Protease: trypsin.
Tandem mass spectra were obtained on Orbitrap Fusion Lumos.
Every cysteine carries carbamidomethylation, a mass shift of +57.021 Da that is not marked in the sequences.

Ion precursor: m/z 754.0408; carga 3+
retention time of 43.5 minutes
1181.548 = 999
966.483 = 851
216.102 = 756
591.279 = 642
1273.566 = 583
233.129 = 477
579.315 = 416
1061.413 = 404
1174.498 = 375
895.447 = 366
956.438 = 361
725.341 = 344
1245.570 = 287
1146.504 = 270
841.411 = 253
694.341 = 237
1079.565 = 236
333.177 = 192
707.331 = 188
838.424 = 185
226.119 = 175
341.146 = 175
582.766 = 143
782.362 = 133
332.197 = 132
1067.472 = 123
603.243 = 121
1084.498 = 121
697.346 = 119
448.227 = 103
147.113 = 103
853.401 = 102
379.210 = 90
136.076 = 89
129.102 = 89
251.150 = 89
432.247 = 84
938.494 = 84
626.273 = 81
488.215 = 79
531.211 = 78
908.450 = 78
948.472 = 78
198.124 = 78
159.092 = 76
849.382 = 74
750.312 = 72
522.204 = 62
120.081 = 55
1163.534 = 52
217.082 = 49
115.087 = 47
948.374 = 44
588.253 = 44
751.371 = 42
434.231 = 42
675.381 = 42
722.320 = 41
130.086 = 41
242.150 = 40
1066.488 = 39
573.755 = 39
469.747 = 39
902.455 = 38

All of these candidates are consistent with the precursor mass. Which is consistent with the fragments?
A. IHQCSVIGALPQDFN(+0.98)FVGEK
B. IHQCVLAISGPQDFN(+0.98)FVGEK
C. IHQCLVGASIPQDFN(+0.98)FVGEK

Option A, IHQCSVIGALPQDFN(+0.98)FVGEK.

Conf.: very strong
Peak assignments: 120.08 (imm F) | 129.10 (y1-H2O) | 130.09 (y1-NH3) | 147.11 (y1) | 198.12 (internal-PQ-CO) | 226.12 (internal-PQ) | 242.15 (internal-IGA) | 251.15 (b2) | 333.18 (y3) | 341.15 (internal-PQD) | 379.21 (b3) | 432.25 (y4) | 448.23 (b8^2) | 488.22 (internal-PQDF) | 579.32 (y5) | 582.77 (y10-NH3^2) | 591.28 (y10^2) | 603.24 (internal-PQDFN(+0.98)) | 626.27 (b5) | 694.34 (y6) | 697.35 (a6) | 707.33 (b6-H2O) | 725.34 (b6) | 750.31 (internal-PQDFN(+0.98)F) | 838.42 (b7) | 841.41 (y7) | 895.45 (b8) | 938.49 (a9) | 948.47 (b9-H2O) | 956.44 (y8) | 966.48 (b9) | 1066.49 (y9-H2O) | 1067.47 (y9-NH3) | 1079.57 (b10) | 1084.50 (y9) | 1163.53 (y10-H2O) | 1181.55 (y10)